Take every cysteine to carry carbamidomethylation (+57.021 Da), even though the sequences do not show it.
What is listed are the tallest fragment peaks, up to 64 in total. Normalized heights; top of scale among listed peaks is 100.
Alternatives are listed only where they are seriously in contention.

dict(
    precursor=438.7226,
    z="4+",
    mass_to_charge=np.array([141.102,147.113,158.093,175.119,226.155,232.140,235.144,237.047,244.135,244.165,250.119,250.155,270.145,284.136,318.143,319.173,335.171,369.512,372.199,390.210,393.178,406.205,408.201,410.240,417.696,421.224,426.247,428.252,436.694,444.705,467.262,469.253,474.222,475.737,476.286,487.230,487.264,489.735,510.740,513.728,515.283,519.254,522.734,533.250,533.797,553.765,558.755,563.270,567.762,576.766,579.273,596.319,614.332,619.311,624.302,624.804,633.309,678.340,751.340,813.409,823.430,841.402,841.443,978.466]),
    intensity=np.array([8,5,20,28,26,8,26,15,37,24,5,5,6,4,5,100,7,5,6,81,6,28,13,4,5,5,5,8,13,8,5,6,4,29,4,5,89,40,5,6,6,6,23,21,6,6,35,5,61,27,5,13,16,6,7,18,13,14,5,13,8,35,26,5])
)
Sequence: YVCRVYHSSLPASGR
Estimated probability: 99%
Other candidates: -
Precursor mass error: +2.3 ppm; Organism: Mus musculus; Neutral mass: 1750.861 Da
Fragment matches: {"y1-NH3": 158.09, "y1": 175.12, "y2": 232.14, "a2": 235.14, "y5^2": 244.14, "y3": 319.17, "y4-H2O": 372.20, "y4": 390.21, "y5-H2O": 469.25, "int VYHS": 487.23, "y5": 487.26, "b7^2": 489.74, "b8^2": 533.25, "b9-H2O^2": 567.76, "b9^2": 576.77, "b4": 579.27, "b10-H2O^2": 624.30, "b10^2": 633.31, "b5": 678.34, "a6": 813.41, "b6": 841.40, "b7": 978.47}

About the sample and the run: The peptides were analyzed without enzymatic digestion. The experiment used Q Exactive as its mass spectrometer.